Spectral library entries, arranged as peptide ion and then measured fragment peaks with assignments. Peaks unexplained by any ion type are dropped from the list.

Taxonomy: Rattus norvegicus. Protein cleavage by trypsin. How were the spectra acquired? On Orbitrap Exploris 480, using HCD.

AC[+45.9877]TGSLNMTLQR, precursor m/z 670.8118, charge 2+
159.076; 9 "int. TG"
173.128; 10 "int. SL-CO"
175.119; 29 "y1"
193.046; 44 "a2"
201.123; 16 "int. SL"
221.041; 35 "b2"
228.100; 9 "int. TGS-H2O"
228.134; 6 "int. LN"
242.149; 6 "int. LQ"
246.108; 11 "int. TGS"
303.177; 18 "y2"
361.100; 6 "b4-H2O"
416.262; 18 "y3"
517.310; 44 "y4"
551.789; 22 "y10-H2O 2+"
648.349; 39 "y5"
745.370; 10 "y6-NH3"
762.392; 100 "y6"
875.477; 53 "y7"
962.507; 42 "y8"
1001.520; 6 "y9-H2O"
1002.508; 7 "y9-NH3"
1019.529; 68 "y9"
1102.569; 5 "y10-H2O"
1120.578; 45 "y10"
Assignment confidence: high, 99%

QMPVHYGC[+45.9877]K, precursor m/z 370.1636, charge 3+
110.071; 100 "H immonium"
129.102; 42 "y1-H2O"
130.086; 23 "y1-NH3"
136.076; 31 "Y immonium"
147.113; 28 "y1"
169.133; 58 "int. PV-CO"
197.128; 16 "int. PV"
221.092; 6 "int. YG"
232.112; 9 "a2"
237.134; 7 "int. VH"
242.096; 17 "b2-H2O"
243.080; 5 "b2-NH3"
273.136; 5 "int. HY-CO"
283.796; 26 "y7 3+"
288.141; 14 "b5-H2O 2+"
296.109; 12 "y2"
301.129; 13 "int. HY"
327.130; 27 "y5 2+"
334.186; 14 "int. PVH"
339.147; 7 "b3-H2O"
353.131; 28 "y3"
364.159; 23 "precursor-H2O 3+"
376.665; 13 "y6 2+"
398.181; 11 "b7-H2O 2+"
425.192; 52 "y7 2+"
438.217; 25 "b4-H2O"
516.195; 50 "y4"
554.276; 5 "int. PVHYG"
575.273; 8 "b5-H2O"
653.253; 55 "y5"
703.272; 4 "int. PVHYGC[+45.9877]"
752.321; 25 "y6"
849.380; 6 "y7"
Assignment confidence: high, 99%

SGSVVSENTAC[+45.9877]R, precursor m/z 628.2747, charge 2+
145.061; 6 "b2"
159.113; 8 "int. SV-CO"
175.119; 6 "y1"
187.107; 6 "int. SV"
214.082; 19 "b3-H2O"
232.093; 26 "b3"
303.166; 11 "a4"
313.150; 30 "b4-H2O"
331.161; 17 "b4"
402.233; 4 "a5"
412.217; 4 "b5-H2O"
430.232; 4 "b5"
496.200; 4 "y4"
610.242; 13 "y5"
739.285; 15 "y6"
808.307; 4 "y7-H2O"
809.292; 4 "y7-NH3"
826.318; 100 "y7"
907.372; 3 "y8-H2O"
925.386; 74 "y8"
1024.454; 8 "y9"
Assignment confidence: high, 99%

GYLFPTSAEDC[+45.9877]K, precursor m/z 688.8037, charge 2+
120.081; 14 "F immonium"
129.102; 3 "y1-H2O"
130.087; 4 "y1-NH3"
136.076; 8 "Y immonium"
147.113; 6 "y1"
193.097; 26 "a2"
221.092; 47 "b2"
296.109; 7 "y2"
334.176; 51 "b3"
411.141; 3 "y3"
448.678; 19 "y8 2+"
522.215; 4 "y9 2+"
540.182; 5 "y4"
601.247; 10 "int. PTSAED"
611.219; 4 "y5"
679.336; 2 "b6"
698.248; 9 "y6"
799.291; 10 "y7"
878.340; 5 "y8-H2O"
896.348; 100 "y8"
1043.415; 22 "y9"
1156.488; 6 "y10"
Assignment confidence: fairly high, 90%